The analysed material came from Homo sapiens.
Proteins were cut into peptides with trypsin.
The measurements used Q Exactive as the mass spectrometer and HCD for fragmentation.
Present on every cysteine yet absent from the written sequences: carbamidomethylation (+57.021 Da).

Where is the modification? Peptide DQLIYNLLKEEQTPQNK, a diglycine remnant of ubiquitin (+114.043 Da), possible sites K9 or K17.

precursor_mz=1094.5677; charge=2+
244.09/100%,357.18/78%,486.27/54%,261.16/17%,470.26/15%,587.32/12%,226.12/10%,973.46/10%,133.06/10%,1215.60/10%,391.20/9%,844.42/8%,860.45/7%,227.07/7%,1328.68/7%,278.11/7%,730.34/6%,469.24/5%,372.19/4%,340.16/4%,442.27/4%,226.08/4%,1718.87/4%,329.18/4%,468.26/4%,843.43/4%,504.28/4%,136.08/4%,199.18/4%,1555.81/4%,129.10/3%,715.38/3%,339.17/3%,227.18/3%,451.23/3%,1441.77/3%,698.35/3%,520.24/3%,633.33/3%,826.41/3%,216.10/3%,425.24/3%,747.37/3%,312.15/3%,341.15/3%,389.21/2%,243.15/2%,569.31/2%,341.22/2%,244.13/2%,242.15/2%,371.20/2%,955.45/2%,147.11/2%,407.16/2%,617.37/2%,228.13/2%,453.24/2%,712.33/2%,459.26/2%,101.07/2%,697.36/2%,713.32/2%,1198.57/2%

Position of the modification: K9. Written out: DQLIYNLLK(gg)EEQTPQNK. Agreement with y4 at 486.27, y5 at 587.32 and y8 at 973.46 is found for K9 but not for K17.

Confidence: very strong
Fragment matches:
101.07 → immonium Q
129.10 → y1-H2O
136.08 → immonium Y
147.11 → y1
199.18 → int. LI-CO
216.10 → a2
226.08 → b2-H2O
226.12 → int. PQ
227.07 → b2-NH3
227.18 → int. LI
228.13 → int. NL
242.15 → int. QL
243.15 → y2-H2O
244.09 → b2
244.13 → y2-NH3
261.16 → y2
278.11 → int. YN
329.18 → a3
339.17 → b3-H2O
340.16 → int. PQN
341.22 → int. NLL
357.18 → b3
371.20 → y3-H2O
372.19 → y3-NH3
389.21 → y3
391.20 → int. IYN
442.27 → a4
453.24 → b4-NH3
468.26 → y4-H2O
469.24 → y4-NH3
470.26 → b4
486.27 → y4
504.28 → int. LIYN
569.31 → y5-H2O
587.32 → y5
633.33 → b5
697.36 → y6-H2O
698.35 → y6-NH3
715.38 → y6
730.34 → b6-NH3
747.37 → b6
826.41 → y7-H2O
843.43 → b7-NH3
844.42 → y7
860.45 → b7
955.45 → y8-H2O
973.46 → y8
1198.57 → y9-NH3
1215.60 → y9
1328.68 → y10
1441.77 → y11
1555.81 → y12
1718.87 → y13